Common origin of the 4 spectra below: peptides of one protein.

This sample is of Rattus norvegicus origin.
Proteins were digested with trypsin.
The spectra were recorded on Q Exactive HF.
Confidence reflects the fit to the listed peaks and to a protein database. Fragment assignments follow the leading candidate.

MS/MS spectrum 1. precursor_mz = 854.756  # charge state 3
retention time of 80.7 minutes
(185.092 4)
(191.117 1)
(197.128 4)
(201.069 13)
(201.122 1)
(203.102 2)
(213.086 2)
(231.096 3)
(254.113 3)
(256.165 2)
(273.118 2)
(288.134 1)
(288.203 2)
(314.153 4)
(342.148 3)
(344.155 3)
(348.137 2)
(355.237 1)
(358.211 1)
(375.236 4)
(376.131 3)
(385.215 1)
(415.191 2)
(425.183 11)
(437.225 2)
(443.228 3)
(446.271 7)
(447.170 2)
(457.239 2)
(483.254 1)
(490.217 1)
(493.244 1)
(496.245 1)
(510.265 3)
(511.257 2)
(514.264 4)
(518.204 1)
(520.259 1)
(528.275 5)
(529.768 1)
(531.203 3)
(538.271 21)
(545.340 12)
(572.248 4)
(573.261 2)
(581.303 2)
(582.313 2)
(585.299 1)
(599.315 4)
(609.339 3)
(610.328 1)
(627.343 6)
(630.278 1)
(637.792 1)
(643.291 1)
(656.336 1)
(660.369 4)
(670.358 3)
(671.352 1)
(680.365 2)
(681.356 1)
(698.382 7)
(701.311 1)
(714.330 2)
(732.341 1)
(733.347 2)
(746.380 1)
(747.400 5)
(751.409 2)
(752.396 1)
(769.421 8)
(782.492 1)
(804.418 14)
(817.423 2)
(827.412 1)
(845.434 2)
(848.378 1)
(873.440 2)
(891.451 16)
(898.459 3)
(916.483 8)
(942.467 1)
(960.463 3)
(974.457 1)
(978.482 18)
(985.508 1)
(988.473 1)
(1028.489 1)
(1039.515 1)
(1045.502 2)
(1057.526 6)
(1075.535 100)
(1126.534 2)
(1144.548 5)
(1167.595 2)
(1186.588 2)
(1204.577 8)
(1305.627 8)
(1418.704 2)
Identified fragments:
288.20 → y2 +IR
375.24 → y3 +S
446.27 → y4 +A
545.34 → y5 +V
660.37 → y6 +D
747.40 → y7 +S
804.42 → y8 +G
891.45 → y9 +S
978.48 → y10 +S
1075.54 → y11 +P
538.27 → y11++
1204.58 → y12 +E
1305.63 → y13 +T
1418.70 → y14 +L
443.23 → b5
514.26 → b6 +A
627.34 → b7 +L
698.38 → b8 +A
769.42 → b9 +A
916.48 → b10 +F
1144.55 → b11 +C[Nethylmaleimide]
358.21 → y3-NH3
873.44 → y9-H2O
437.23 → y9-H2O++
960.46 → y10-H2O
1057.53 → y11-H2O
496.25 → b6-H2O
609.34 → b7-H2O
680.37 → b8-H2O
681.36 → b8-NH3
751.41 → b9-H2O
752.40 → b9-NH3
1126.53 → b11-H2O
185.09 → internal PS
201.12 → internal SI
203.10 → internal TE-CO
213.09 → internal TE-H2O
231.10 → internal TE
256.17 → internal ALA
273.12 → internal SGQ
314.15 → internal C[Nethylmaleimide]L-CO
342.15 → internal C[Nethylmaleimide]L
344.16 → internal ASGQ
348.14 → internal FC[Nethylmaleimide]-CO
376.13 → internal FC[Nethylmaleimide]
447.17 → internal AFC[Nethylmaleimide]
518.20 → internal AAFC[Nethylmaleimide]
531.20 → internal PSSGSD
Candidate: VASGQALAAFC[Nethylmaleimide]LTEPSSGSDVASIR
Confidence: firm, 99%

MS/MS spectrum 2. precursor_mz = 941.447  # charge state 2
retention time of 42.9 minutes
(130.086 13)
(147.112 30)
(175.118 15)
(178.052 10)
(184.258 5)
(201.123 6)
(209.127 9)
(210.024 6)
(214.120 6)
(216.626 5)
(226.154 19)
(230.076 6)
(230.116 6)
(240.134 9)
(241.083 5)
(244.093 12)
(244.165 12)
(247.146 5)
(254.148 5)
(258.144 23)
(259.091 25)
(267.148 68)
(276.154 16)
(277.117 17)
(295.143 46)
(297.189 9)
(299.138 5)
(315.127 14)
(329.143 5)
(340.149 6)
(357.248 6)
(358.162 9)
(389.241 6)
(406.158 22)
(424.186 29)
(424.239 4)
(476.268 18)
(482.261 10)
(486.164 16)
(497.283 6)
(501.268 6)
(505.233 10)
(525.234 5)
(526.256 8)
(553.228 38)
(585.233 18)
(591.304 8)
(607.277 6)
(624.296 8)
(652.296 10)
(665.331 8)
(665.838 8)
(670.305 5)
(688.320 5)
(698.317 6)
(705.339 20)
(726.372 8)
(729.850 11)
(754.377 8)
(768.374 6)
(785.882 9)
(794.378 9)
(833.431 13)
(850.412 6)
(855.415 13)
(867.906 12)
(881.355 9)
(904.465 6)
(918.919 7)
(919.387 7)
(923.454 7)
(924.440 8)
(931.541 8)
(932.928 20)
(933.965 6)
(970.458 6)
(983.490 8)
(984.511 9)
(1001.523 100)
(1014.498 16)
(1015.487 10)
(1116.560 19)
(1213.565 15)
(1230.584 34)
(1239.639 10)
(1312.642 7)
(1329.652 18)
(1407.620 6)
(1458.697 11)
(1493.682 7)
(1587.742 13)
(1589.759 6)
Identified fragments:
147.11 → y1 +K
276.15 → y2 +E
389.24 → y3 +L
476.27 → y4 +S
591.30 → y5 +D
705.34 → y6 +N
833.43 → y7 +K
904.47 → y8 +A
1001.52 → y9 +P
501.27 → y9++
1116.56 → y10 +D
1230.58 → y11 +N
1329.65 → y12 +V
665.33 → y12++
1458.70 → y13 +E
729.85 → y13++
1587.74 → y14 +E
794.38 → y14++
867.91 → y15++ +F
295.14 → b2 +FF
424.19 → b3 +E
553.23 → b4 +E
652.30 → b5 +V
881.36 → b7 +ND
130.09 → y1-NH3
258.14 → y2-H2O
688.32 → y6-NH3
984.51 → y9-NH3
1213.57 → y11-NH3
607.28 → y11-NH3++
1312.64 → y12-NH3
267.15 → a2
525.23 → a4
624.30 → a5
932.93 → parent-NH3++
201.12 → internal SL
214.12 → internal VN
230.08 → internal ND
241.08 → internal EE-H2O
259.09 → internal EE
277.12 → internal FE
297.19 → internal PAK
329.14 → internal VND
340.15 → internal EEV-H2O
358.16 → internal EEV
406.16 → internal FEE
526.26 → internal PAKND
665.84 → y12++ isotope
Candidate: FFEEVNDPAKNDSLEK
Confidence: firm, 99%

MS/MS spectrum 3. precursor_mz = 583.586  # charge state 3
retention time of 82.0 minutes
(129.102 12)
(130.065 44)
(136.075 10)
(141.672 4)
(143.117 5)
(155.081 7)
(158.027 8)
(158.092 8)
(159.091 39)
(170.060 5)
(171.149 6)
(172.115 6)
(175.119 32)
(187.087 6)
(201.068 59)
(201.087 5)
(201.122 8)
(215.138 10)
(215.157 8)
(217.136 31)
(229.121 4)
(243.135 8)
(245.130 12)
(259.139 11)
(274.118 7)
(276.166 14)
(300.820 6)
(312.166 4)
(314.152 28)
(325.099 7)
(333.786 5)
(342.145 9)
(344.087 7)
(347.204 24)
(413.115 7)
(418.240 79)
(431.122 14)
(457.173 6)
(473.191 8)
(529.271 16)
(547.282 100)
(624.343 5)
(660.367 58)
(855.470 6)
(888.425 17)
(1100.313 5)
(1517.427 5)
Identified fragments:
175.12 → y1 +R
276.17 → y2 +T
347.20 → y3 +A
418.24 → y4 +A
547.28 → y5 +E
660.37 → y6 +I
888.43 → y7 +C[Nethylmaleimide]
245.13 → b2 +ML
473.19 → b3 +C[Nethylmaleimide]
158.09 → y1-NH3
259.14 → y2-NH3
529.27 → y5-H2O
217.14 → a2
201.09 → internal EA
215.14 → internal IE-CO
243.14 → internal IE
274.12 → internal SW
314.15 → internal LC[Nethylmaleimide]-CO
342.15 → internal LC[Nethylmaleimide]
413.12 → internal C[Nethylmaleimide]DS-H2O
431.12 → internal C[Nethylmaleimide]DS
457.17 → internal LC[Nethylmaleimide]D
159.09 → imm. W
Candidate: MLC[Nethylmaleimide]DSWC[Nethylmaleimide]IEAATR
Confidence: firm, 99%

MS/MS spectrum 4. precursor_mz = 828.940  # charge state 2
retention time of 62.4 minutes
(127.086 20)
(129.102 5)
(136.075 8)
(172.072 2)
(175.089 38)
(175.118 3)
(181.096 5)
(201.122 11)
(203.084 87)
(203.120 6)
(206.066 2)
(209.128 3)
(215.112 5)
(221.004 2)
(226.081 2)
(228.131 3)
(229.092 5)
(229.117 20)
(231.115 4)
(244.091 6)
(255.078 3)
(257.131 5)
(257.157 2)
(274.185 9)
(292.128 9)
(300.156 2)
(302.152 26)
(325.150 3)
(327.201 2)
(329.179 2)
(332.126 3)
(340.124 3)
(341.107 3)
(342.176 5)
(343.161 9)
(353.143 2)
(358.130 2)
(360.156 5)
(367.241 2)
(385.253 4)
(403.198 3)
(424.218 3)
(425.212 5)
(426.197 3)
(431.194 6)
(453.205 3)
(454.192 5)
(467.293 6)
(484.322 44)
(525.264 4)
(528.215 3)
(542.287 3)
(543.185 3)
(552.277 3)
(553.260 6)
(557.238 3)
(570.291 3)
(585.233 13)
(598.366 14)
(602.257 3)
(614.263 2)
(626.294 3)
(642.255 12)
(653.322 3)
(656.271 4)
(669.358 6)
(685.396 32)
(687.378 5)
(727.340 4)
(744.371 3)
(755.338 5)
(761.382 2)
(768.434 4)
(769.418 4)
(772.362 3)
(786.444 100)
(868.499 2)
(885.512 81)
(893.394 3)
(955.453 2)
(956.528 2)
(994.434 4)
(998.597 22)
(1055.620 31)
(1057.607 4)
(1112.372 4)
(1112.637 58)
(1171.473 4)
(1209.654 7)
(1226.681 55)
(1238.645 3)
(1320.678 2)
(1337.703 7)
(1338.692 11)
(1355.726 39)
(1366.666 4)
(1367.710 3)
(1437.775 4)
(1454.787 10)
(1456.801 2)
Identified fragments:
274.19 → y2 +RV
484.32 → y4 +PL
598.37 → y5 +N
685.40 → y6 +S
786.44 → y7 +T
885.51 → y8 +V
998.60 → y9 +L
1055.62 → y10 +G
1112.64 → y11 +G
1226.68 → y12 +N
1355.73 → y13 +E
1454.79 → y14 +V
203.08 → b2 +AM
302.15 → b3 +V
431.19 → b4 +E
602.26 → b6 +NG
772.36 → b8 +GL
257.16 → y2-NH3
467.29 → y4-NH3
768.43 → y7-H2O
769.42 → y7-NH3
1209.65 → y12-NH3
1337.70 → y13-H2O
1338.69 → y13-NH3
669.36 → y13-H2O++
1437.78 → y14-NH3
528.22 → b5-NH3
585.23 → b6-NH3
642.26 → b7-NH3
755.34 → b8-NH3
955.45 → b10-NH3
1366.67 → b14-NH3
175.09 → a2
403.20 → a4
744.37 → a8
172.07 → internal NG
201.12 → internal VT
203.12 → internal MV-CO
226.08 → internal EN-H2O
229.09 → internal NGG
229.12 → internal VE
231.12 → internal MV
244.09 → internal EN
325.15 → internal VEN-H2O
327.20 → internal GGLV
342.18 → internal NGGL
343.16 → internal VEN
360.16 → internal MVE
Candidate: AMVENGGLVTSNPLRV
Confidence: firm, 99%

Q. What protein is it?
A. Very long-chain specific acyl-CoA dehydrogenase, mitochondrial (Acadvl, P45953).

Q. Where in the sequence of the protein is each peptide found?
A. FFEEVNDPAKNDSLEK (112-127), VASGQALAAFCLTEPSSGSDVASIR (205-229), MLCDSWCIEAATR (601-613), AMVENGGLVTSNPLRV (640-655).

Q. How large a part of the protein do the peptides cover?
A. 11%, that is 70 of 655 residues.